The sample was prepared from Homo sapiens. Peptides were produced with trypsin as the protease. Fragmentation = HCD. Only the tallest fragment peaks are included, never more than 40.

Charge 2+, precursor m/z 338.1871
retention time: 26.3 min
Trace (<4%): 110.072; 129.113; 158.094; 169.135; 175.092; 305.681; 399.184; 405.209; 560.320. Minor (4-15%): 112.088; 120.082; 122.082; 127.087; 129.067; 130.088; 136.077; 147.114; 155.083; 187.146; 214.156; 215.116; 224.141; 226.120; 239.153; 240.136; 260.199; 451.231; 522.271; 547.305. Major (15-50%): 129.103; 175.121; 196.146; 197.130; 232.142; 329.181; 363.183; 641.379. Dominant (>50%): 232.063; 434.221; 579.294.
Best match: QIAMGR
Match confidence: confident
Molecular formula: C27H50N10O8S
Monoisotopic mass: 674.3534 Da
Matched intensity: 38%
From protein: Cytohesin-3 (CYTH3, O43739)
Order not shown by the fragments: none
Fragment annotation:
mz,ion
175.121,y1
232.142,y2
363.183,y3
434.221,y4
547.305,y5
158.094,y1-NH3
215.116,y2-NH3
224.141,b2-H2O
214.156,a2
329.181,prec-H2O²⁺
112.088,R-NH3 immonium
129.113,R immonium
Likely co-fragmented peptide: PGAFER, 2+, precursor 338.68. Ions: b2 155.083, b3 226.120, y3 451.231, y4 522.271, y5 579.294